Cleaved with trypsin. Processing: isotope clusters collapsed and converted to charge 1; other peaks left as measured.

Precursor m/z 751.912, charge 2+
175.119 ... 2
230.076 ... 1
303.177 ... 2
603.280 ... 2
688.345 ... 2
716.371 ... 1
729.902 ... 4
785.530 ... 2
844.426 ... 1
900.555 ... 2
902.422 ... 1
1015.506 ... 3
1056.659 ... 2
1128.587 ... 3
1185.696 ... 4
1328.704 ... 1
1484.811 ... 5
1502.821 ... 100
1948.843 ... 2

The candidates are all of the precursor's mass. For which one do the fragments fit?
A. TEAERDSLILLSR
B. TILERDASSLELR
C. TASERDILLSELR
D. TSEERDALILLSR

Choice D (TSEERDALILLSR).

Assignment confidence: 99%
Fragment ions: 175.119: y_1+, 785.530: y_7+, 900.555: y_8+, 1056.659: y_9+, 1185.696: y_10+, 603.280: b_5+, 902.422: b_8+, 1015.506: b_9+, 1128.587: b_10+, 1328.704: b_12+, 1502.821: prec+